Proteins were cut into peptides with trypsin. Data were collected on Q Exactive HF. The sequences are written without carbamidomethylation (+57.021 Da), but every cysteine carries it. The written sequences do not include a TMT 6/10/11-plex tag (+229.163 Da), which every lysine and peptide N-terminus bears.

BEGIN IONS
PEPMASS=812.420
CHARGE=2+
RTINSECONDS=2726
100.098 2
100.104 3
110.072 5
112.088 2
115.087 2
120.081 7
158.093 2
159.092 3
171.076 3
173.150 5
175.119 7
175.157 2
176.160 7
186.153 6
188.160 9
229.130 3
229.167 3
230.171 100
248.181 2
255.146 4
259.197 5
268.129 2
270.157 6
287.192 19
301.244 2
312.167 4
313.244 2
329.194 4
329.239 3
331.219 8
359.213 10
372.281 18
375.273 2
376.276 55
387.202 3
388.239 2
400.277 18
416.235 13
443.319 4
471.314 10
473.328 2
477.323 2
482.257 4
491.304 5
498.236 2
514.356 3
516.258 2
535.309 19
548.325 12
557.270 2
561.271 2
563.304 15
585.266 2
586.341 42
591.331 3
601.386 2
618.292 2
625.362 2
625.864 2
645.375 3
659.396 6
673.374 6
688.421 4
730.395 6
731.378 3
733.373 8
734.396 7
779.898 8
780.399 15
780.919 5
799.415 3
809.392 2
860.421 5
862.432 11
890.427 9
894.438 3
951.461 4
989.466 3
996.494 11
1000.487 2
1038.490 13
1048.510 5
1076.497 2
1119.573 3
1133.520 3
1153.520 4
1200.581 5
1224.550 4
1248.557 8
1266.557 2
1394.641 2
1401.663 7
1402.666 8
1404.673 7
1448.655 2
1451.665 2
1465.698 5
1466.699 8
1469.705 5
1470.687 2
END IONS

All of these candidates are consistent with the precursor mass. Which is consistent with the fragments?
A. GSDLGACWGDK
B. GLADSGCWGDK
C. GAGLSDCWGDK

Option B. The b and y ion matches total 11 for A, 18 for B and 11 for C.

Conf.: firm
Annotated peaks: y1 at 376.276, y2 at 491.304, y3 at 548.325, y5 at 894.438, y6 at 951.461, y7 at 1038.490, y8 at 1153.520, y9 at 1224.550, b1 at 287.192, b2 at 400.277, b3 at 471.314, b4 at 586.341, b5 at 673.374, b6 at 730.395, b7 at 890.427, b8 at 1076.497, b9 at 1133.520, b10 at 1248.557, a1 at 259.197, a2 at 372.281, a3 at 443.319, a5 at 645.375, a7 at 862.432, a8 at 1048.510, imm W at 159.092, tag ion at 230.171